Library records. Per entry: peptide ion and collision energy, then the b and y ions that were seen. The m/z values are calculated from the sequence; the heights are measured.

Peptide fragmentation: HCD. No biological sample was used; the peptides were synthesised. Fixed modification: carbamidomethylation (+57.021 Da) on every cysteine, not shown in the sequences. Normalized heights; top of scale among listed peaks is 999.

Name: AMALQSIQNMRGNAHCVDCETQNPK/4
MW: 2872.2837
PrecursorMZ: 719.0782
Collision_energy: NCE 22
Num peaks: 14
203.0849 282 b2
274.1220 274 b3
387.2061 118 b4
515.2646 49 b5
602.2966 39 b6
677.6245 30 y17^3+
720.3107 91 y18^3+
758.0054 103 y19^3+
787.0161 500 y20^3+
829.7023 898 y21^3+
867.3969 406 y22^3+
876.3880 41 y7
891.0760 999 y23^3+
934.7562 27 y24^3+

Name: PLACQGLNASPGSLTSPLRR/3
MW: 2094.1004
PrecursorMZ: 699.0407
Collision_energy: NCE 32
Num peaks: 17
175.1190 160 y1
211.1441 373 b2
282.1812 242 b3
442.2119 73 b4
542.3171 180 y10^2+
570.2704 48 b5
585.8331 73 y11^2+
621.3517 128 y12^2+
678.3731 257 y13^2+
734.9152 131 y14^2+
763.4259 609 y15^2+
827.4552 340 y16^2+
907.4705 553 y17^2+
925.4560 41 b9
942.9891 999 y18^2+
999.5311 259 y19^2+
1083.6270 64 y10

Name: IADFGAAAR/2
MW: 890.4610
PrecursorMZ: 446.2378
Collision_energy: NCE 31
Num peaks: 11
175.1190 125 y1
185.1284 255 b2
246.1561 34 y2
300.1554 203 b3
317.1932 48 y3
388.2303 86 y4
445.2518 479 y5
575.2824 15 b6
592.3202 700 y6
707.3471 999 y7
778.3842 634 y8